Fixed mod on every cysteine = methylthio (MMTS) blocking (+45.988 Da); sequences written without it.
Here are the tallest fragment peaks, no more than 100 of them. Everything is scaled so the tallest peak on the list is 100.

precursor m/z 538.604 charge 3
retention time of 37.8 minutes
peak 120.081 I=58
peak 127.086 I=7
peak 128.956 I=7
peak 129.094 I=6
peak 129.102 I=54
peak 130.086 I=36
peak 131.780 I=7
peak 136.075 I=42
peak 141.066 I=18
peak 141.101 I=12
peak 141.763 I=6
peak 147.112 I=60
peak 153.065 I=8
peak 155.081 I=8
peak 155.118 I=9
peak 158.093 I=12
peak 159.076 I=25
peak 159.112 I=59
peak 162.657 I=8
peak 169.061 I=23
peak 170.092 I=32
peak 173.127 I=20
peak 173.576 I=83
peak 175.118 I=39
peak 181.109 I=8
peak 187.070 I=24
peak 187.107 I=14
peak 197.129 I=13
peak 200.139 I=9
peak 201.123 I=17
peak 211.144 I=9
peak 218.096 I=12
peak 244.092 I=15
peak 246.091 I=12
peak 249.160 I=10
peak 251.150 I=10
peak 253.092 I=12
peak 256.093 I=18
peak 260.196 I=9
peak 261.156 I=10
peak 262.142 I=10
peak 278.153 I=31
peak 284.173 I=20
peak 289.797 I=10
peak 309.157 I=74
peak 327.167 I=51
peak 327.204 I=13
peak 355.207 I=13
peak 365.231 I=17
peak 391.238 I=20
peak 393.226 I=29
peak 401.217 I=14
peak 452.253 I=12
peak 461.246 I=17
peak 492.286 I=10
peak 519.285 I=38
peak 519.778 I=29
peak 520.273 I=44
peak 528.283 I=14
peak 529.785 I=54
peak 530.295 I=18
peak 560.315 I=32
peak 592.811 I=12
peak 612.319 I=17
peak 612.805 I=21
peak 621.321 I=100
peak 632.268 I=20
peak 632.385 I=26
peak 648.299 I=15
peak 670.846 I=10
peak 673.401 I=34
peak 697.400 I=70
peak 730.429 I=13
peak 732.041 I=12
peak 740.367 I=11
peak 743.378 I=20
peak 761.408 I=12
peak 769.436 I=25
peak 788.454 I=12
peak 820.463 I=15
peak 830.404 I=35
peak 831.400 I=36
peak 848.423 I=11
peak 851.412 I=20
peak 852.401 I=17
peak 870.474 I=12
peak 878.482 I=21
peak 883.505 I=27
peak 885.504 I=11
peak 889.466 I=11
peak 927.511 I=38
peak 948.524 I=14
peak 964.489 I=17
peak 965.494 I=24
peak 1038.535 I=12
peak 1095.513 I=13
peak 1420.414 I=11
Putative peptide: EGSVGEQGTHLQLMK (confidence 99%)
Modifications: none | Molecular formula: C67H112N20O24S | Monoisotopic mass: 1612.7879 Da | Backbone bonds with an ion: 13 of 14 | Protein match: Antigen peptide transporter 1 (Tap1, P21958) | Protein positions: 693-707 | Taxon: Mus musculus | Observed mass: 1612.790 Da | Residues the ladder does not order: E1-G2
Marked peaks: y_11^2+ 621.321 | y_1 147.112 | y_1-H2O 129.102 | y_9-H2O^2+ 519.285 | y_8 927.511 | y_1-NH3 130.086 | y_2 278.153 | y_9-NH3^2+ 519.778 | y_5 632.385 | y_6 769.436 | a_2 159.076 | b_2 187.070 | b_2-H2O 169.061 | y_11-NH3^2+ 612.805 | y_3 391.238 | b_3-H2O 256.093 | y_11-H2O^2+ 612.319 | y_9^2+ 528.283 | b_11 1095.513 | y_9-NH3 1038.535 | y_7 870.474 | y_10^2+ 592.811 | y_12^2+ 670.846

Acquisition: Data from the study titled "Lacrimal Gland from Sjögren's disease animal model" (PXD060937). The biological material was derived from Mus musculus. Conditions of this sample: material: lacrimal gland; strain: NOR/LtJ (NOD-derived); health: Sjögren's disease model (dry eye); time: 38 weeks of age; extract: urea lysate, S-Trap tryptic digest. The protein sample was treated with trypsin for digestion. The instrument in this experiment was Orbitrap Fusion ETD; ions were fragmented by HCD.